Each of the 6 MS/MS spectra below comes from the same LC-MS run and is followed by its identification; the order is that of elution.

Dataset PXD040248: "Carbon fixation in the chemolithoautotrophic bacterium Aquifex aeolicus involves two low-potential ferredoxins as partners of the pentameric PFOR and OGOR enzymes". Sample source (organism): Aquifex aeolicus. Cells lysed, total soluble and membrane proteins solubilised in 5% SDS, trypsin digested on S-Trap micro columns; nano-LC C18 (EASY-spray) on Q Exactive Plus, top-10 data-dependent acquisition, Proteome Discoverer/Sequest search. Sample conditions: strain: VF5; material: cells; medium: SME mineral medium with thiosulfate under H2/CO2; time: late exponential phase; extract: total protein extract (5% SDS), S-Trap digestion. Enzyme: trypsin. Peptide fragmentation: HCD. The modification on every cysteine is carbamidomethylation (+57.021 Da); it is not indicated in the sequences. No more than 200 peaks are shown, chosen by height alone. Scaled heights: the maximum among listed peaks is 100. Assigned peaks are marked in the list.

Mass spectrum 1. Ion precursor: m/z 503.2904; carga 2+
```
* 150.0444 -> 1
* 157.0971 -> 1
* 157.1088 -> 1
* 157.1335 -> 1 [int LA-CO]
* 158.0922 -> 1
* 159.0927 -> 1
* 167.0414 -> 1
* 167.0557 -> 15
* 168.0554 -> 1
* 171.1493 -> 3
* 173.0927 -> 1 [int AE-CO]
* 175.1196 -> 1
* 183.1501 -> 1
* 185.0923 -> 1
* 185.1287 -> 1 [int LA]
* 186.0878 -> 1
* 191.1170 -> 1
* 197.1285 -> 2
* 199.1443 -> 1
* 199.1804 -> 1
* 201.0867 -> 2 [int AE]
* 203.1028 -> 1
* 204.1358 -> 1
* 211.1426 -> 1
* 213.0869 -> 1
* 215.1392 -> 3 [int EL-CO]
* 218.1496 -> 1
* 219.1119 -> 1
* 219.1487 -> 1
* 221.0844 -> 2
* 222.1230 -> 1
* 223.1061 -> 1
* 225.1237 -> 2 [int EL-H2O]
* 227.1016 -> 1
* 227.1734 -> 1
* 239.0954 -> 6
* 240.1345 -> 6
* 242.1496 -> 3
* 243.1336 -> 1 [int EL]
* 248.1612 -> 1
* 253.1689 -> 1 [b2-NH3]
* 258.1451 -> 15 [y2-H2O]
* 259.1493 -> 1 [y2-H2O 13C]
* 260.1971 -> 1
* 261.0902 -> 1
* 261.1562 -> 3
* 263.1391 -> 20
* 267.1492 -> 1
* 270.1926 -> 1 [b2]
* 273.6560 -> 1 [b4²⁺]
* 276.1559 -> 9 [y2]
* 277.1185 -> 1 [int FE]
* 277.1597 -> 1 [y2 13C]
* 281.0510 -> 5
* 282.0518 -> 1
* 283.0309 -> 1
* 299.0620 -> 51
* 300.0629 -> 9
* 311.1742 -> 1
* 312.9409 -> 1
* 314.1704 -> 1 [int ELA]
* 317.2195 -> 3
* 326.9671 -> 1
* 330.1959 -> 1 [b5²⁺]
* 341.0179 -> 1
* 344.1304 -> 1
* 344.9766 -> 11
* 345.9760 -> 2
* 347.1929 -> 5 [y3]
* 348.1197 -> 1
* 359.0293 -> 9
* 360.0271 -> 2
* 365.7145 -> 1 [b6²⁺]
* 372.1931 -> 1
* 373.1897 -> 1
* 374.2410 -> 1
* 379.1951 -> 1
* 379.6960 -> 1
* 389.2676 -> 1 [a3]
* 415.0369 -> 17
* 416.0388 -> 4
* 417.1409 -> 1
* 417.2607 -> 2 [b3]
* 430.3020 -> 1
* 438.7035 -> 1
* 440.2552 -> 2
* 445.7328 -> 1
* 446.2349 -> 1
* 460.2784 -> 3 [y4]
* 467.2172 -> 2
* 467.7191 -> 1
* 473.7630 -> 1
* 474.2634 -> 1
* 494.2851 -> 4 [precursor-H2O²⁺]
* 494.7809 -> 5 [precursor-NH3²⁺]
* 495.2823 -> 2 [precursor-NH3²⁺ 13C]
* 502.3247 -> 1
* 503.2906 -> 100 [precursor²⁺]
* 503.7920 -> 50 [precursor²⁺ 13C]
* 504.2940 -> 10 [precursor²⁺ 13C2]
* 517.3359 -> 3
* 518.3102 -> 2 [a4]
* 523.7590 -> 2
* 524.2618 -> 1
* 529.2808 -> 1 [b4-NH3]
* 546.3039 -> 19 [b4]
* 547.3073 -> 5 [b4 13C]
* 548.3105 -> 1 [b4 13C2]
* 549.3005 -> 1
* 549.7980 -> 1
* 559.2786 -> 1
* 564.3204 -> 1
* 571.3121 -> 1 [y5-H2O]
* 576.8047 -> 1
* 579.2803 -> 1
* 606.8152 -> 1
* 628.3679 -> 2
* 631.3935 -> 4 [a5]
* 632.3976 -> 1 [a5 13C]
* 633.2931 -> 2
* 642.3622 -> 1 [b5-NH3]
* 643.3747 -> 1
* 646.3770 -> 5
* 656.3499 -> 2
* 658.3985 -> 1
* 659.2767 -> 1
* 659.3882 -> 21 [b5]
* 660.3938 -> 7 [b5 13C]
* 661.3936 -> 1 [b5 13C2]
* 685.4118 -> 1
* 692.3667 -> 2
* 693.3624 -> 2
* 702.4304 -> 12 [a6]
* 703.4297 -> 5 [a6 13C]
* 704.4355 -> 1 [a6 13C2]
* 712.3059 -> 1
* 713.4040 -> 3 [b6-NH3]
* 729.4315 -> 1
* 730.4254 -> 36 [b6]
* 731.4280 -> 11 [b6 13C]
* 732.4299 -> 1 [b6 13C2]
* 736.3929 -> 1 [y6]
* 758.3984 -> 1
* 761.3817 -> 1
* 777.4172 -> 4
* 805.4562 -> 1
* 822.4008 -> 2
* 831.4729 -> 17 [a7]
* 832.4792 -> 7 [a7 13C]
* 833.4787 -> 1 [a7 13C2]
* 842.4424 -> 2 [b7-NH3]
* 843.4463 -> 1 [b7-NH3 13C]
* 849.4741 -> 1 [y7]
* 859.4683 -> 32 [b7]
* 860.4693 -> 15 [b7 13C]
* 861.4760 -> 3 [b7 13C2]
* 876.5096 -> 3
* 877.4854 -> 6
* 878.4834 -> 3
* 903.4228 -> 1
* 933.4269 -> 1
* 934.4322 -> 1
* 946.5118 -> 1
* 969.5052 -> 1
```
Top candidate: RLFELAEK 99%
Looks chimeric with: ETMESIGLK, 2+, precursor 504.26. Ions: 260.1971 (y2), 317.2195 (y3), 430.3020 (y4), 517.3359 (y5), 646.3770 (y6), 777.4172 (y7)

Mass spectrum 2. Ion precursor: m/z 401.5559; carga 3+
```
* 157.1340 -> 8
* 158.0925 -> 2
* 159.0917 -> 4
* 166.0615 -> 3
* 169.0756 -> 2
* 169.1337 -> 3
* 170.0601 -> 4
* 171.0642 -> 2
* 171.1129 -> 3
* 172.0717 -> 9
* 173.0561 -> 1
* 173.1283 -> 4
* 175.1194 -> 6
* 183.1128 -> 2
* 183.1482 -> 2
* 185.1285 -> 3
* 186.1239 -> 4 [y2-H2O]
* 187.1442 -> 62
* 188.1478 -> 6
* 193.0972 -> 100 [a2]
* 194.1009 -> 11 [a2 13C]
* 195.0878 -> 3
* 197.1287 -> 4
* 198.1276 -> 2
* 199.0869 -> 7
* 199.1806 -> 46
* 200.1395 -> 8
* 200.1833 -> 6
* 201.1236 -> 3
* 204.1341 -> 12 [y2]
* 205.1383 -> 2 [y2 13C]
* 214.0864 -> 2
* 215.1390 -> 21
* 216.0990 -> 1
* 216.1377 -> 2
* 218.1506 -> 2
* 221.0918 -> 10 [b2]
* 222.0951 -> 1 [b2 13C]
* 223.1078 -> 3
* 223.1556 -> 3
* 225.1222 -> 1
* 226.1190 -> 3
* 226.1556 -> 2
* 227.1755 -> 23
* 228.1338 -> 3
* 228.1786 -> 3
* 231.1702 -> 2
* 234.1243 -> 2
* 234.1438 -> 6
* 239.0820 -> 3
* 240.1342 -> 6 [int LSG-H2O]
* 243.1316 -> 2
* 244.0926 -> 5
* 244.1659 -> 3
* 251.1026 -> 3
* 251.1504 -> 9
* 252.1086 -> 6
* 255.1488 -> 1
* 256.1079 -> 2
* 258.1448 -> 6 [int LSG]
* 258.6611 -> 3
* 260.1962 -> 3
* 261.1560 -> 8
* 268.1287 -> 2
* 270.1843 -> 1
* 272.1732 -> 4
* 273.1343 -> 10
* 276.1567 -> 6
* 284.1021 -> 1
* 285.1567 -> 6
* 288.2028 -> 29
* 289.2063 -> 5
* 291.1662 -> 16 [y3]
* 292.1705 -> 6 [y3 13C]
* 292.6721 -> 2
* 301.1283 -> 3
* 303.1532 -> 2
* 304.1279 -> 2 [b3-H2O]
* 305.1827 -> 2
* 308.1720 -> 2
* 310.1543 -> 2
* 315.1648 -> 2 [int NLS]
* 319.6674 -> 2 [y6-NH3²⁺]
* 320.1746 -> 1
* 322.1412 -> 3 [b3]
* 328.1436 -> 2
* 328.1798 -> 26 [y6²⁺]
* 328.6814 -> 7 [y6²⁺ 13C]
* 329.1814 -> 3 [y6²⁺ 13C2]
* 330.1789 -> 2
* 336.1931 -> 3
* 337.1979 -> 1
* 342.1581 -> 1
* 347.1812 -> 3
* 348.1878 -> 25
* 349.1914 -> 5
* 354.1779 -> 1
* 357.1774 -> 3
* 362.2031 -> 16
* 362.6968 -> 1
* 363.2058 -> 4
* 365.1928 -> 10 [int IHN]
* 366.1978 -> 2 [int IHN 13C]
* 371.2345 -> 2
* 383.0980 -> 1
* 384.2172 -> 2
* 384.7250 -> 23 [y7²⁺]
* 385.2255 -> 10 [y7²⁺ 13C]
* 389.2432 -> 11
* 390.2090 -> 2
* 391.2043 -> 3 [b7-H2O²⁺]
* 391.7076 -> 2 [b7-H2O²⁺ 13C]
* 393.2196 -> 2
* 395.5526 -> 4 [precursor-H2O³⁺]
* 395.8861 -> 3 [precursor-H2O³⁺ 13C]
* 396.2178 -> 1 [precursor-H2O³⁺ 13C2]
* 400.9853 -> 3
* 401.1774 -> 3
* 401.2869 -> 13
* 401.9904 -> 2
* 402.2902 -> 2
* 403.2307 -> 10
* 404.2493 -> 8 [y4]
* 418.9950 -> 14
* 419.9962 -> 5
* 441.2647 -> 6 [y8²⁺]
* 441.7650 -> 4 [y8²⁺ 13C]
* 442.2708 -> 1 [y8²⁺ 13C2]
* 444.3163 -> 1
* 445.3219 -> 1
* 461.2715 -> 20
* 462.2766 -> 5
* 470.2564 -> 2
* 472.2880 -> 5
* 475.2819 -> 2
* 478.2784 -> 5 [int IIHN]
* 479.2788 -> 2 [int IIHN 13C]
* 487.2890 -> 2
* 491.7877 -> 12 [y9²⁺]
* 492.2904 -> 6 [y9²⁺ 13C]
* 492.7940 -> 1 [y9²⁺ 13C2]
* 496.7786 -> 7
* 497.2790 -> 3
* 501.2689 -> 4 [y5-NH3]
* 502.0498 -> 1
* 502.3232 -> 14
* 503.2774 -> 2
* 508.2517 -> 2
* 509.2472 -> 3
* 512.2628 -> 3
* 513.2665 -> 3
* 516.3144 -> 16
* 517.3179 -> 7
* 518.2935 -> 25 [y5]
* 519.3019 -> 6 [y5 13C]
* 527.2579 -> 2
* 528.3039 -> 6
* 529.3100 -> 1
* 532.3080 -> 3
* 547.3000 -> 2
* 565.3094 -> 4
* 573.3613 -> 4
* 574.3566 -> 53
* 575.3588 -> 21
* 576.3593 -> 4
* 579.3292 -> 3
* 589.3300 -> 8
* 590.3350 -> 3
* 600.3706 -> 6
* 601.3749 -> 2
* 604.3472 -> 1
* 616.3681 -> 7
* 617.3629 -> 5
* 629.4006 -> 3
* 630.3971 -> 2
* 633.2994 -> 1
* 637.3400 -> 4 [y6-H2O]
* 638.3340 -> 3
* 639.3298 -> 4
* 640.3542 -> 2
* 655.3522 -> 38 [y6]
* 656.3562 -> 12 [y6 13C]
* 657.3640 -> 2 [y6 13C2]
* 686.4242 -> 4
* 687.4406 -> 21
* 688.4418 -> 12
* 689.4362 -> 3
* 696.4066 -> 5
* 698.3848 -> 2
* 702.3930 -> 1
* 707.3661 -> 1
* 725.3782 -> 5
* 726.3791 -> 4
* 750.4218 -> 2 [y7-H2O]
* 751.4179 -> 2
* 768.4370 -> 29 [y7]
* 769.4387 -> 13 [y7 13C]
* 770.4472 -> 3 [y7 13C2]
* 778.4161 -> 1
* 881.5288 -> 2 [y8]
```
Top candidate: GYTIIHNLSGK 99%

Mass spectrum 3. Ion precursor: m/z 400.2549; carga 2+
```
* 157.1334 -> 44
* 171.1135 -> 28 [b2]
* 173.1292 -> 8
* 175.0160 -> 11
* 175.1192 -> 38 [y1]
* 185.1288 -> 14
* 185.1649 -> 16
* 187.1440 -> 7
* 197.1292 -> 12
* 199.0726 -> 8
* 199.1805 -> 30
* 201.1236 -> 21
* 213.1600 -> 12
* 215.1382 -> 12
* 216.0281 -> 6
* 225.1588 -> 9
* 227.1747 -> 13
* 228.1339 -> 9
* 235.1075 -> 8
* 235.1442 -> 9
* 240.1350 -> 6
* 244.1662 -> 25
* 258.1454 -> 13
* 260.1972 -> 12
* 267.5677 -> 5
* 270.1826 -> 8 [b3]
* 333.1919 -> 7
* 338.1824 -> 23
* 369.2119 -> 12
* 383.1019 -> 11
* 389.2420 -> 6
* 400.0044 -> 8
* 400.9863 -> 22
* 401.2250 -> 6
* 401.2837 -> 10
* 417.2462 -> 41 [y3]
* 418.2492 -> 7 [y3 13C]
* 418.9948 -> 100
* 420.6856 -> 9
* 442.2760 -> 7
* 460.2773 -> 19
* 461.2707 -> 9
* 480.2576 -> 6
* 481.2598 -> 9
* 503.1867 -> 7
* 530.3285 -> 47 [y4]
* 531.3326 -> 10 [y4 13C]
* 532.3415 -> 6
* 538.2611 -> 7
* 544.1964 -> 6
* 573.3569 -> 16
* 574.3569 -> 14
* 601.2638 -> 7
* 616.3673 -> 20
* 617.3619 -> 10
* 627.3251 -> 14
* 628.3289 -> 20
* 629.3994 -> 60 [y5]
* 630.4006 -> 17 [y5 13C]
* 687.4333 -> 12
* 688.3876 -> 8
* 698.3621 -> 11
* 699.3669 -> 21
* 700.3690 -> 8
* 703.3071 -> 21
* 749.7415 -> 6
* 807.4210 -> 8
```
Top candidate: GIVLIER 95%

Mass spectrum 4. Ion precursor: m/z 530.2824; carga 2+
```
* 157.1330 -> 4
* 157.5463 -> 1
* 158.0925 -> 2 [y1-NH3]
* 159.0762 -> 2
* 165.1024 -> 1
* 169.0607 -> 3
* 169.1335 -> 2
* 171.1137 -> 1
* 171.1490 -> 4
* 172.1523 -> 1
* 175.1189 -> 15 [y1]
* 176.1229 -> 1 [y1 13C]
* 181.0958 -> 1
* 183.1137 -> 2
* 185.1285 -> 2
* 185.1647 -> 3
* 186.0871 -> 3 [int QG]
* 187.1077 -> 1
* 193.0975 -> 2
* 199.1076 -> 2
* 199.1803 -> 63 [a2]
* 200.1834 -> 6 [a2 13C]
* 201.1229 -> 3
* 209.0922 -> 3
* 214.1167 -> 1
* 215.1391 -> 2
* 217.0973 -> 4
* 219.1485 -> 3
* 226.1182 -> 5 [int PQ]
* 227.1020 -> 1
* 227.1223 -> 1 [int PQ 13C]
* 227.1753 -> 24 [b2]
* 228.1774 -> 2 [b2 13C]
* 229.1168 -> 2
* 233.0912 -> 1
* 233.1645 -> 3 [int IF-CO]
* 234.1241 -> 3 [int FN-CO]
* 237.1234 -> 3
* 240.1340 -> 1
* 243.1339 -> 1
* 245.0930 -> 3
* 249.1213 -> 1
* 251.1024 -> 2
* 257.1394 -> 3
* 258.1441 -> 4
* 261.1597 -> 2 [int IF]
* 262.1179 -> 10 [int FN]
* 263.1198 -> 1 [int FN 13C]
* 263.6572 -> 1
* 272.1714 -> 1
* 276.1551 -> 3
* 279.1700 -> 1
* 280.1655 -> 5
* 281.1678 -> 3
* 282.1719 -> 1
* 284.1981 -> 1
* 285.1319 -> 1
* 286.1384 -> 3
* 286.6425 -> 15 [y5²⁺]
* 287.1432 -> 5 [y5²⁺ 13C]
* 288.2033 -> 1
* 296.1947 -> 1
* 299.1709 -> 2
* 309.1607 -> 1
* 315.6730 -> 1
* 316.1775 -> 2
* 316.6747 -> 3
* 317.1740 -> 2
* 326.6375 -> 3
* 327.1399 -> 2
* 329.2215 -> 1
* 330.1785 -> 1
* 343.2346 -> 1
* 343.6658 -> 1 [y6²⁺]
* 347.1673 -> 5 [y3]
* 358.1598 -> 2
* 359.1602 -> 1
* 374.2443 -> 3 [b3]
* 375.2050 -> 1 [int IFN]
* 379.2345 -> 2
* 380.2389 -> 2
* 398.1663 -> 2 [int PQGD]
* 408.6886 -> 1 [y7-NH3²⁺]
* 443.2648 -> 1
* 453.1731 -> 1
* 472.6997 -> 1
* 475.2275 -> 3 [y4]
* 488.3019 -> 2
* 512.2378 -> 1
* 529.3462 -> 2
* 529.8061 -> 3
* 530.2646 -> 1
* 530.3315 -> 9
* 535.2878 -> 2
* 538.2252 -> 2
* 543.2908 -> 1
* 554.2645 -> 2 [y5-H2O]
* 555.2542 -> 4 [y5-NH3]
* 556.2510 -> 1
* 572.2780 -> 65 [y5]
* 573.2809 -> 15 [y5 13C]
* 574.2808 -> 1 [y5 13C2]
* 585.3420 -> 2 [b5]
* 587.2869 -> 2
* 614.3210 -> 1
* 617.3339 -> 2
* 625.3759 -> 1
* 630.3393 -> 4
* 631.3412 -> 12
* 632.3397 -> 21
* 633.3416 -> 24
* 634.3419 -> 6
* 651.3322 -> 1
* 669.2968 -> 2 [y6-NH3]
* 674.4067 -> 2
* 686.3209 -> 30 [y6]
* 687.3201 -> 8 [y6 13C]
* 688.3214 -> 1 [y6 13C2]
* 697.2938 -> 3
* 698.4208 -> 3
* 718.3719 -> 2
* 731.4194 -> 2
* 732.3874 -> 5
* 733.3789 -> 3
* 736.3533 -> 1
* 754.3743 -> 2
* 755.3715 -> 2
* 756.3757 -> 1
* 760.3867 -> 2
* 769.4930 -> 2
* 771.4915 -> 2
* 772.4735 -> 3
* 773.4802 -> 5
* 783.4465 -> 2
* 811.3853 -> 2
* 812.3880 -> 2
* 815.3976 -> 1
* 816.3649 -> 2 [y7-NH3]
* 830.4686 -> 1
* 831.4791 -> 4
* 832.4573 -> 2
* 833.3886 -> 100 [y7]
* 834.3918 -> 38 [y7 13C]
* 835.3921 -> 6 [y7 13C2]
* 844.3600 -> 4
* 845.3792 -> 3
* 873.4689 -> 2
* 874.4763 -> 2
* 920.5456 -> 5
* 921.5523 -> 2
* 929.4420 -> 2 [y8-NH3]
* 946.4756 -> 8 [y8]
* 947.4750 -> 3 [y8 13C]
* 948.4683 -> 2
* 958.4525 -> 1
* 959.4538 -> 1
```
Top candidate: LIFNPQGDR 99%

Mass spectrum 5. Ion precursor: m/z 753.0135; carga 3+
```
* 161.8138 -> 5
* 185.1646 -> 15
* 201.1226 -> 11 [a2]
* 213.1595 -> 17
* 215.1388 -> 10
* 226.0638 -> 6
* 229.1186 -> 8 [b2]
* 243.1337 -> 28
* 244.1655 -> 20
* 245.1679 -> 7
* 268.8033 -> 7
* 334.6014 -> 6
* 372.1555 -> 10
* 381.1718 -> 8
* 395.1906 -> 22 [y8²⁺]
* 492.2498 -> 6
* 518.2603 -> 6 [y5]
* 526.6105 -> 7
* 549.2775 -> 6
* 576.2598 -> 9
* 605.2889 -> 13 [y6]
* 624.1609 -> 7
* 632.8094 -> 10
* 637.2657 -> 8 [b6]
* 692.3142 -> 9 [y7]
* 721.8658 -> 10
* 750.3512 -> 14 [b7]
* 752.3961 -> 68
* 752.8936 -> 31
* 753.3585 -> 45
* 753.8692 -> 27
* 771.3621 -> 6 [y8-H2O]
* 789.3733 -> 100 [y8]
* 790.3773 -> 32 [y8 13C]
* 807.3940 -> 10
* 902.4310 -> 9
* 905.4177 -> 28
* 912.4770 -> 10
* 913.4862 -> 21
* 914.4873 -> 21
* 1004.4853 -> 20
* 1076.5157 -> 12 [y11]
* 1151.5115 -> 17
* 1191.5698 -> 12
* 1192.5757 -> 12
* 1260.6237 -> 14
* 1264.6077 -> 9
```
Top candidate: VEGGMYISTQDSSLPSSGNEAK 90%

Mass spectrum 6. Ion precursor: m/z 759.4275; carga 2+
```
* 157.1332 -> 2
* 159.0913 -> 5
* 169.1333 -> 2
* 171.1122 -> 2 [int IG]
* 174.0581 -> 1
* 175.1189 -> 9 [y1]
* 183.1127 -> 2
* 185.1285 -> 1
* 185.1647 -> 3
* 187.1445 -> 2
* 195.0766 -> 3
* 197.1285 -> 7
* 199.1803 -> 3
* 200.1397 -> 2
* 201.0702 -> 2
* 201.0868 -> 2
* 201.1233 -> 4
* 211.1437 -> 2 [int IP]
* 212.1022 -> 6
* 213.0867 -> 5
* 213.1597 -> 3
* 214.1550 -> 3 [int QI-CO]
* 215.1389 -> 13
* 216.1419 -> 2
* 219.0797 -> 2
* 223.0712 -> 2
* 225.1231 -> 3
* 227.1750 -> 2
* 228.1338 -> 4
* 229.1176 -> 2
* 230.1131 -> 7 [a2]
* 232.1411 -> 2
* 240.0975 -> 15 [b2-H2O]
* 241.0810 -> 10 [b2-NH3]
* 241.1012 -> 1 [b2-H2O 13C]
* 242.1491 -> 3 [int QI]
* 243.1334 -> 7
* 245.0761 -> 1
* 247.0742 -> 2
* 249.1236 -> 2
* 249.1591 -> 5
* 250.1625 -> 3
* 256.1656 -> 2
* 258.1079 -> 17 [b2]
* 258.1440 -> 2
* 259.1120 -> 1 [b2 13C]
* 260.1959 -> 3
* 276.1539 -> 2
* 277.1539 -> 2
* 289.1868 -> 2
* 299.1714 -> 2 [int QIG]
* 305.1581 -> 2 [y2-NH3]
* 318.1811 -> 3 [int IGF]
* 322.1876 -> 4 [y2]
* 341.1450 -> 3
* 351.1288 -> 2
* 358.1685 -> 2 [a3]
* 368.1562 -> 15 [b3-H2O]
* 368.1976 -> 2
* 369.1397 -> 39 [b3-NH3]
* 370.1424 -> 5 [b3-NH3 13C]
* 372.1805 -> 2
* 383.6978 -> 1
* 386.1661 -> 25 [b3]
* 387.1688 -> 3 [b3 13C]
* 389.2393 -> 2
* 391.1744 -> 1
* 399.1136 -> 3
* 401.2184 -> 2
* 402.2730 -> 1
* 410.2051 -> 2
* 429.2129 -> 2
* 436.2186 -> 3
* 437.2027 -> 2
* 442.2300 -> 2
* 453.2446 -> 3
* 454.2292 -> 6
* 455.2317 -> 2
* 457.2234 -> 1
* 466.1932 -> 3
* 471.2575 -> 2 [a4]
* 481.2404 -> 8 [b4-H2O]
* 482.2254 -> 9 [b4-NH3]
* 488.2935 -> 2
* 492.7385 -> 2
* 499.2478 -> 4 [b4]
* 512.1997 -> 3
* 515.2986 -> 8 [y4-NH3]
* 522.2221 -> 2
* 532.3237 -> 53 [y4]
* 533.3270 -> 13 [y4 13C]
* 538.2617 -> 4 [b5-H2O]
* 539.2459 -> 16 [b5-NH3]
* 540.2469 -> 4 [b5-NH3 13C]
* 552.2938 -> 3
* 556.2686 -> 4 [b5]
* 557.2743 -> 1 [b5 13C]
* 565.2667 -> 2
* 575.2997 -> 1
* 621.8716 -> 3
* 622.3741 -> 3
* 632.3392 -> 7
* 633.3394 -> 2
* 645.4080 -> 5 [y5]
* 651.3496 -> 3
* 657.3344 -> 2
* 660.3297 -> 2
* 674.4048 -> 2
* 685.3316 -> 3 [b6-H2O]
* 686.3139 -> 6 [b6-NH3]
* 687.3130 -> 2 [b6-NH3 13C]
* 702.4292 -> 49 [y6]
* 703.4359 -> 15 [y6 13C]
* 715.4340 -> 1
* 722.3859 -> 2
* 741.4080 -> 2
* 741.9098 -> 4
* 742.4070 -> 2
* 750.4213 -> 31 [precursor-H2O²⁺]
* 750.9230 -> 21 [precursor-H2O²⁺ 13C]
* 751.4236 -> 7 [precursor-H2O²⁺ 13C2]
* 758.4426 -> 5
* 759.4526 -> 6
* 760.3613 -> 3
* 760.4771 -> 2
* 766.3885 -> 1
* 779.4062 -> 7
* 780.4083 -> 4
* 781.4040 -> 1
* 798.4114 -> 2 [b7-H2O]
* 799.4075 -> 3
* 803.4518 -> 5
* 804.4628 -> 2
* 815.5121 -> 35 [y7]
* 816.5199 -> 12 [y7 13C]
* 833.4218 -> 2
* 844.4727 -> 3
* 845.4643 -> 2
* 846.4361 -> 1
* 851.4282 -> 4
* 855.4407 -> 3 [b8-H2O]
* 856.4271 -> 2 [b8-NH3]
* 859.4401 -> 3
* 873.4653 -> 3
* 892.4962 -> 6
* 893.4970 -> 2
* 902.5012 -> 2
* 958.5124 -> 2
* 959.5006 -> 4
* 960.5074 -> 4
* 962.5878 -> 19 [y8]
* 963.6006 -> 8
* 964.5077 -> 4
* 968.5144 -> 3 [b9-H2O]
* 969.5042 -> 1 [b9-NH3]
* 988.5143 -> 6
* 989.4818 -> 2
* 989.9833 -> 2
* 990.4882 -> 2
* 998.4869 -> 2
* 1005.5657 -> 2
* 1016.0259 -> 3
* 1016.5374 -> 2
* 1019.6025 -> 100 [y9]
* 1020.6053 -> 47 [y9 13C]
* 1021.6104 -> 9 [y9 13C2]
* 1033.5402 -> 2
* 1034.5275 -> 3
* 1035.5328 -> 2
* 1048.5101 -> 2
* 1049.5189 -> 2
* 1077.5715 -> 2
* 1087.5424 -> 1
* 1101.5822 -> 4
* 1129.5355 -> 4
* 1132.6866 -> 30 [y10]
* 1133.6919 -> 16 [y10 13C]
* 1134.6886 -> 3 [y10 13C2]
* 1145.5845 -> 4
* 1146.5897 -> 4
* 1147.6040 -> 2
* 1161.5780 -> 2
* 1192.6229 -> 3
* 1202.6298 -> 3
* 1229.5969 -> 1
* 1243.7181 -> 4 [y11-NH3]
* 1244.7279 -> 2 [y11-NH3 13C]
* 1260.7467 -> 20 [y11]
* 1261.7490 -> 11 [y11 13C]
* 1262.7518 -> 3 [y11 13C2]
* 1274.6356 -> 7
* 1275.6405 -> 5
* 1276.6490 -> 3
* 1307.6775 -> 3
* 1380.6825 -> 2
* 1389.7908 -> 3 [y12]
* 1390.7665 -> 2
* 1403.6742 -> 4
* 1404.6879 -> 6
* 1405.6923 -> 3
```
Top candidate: QEQIGFLGIPIFR 99%